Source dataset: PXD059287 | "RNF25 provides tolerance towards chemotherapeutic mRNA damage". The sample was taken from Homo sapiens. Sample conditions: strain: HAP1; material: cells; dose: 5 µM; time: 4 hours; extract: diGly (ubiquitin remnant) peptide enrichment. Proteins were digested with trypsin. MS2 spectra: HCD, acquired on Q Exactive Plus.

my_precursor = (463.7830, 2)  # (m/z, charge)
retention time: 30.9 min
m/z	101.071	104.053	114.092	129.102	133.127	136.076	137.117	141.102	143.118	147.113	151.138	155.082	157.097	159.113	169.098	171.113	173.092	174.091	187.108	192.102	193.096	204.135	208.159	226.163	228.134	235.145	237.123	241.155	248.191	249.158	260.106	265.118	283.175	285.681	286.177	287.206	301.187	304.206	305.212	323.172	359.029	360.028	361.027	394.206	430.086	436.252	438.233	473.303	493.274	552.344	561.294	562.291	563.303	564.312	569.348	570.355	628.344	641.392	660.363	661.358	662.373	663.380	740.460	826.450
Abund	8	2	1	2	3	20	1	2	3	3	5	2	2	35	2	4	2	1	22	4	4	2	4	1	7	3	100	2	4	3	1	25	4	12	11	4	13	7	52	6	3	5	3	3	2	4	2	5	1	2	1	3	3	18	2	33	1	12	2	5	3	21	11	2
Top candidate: SVVAPPGAPK[Label:2H(4)] (firm)
Formula: C42H67[2H]4N11O12
Precursor mass error: -2.2 ppm
Matched intensity: 31%
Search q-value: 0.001
From protein: Eukaryotic peptide chain release factor GTP-binding subunit ERF3A (GSPT1, P15170)
Protein's organism: Homo sapiens
Neutral mass: 925.551 Da
Labelled peaks: {"a2": 159.113, "y6": 570.355, "b2": 187.108, "y6++": 285.681, "y7": 641.392, "y8": 740.460, "b3": 286.177, "int(APPG)": 323.172, "y5": 473.303, "y1": 151.138, "b5-H2O": 436.252, "y2": 248.191, "y1-H2O": 133.127, "b2-H2O": 169.098}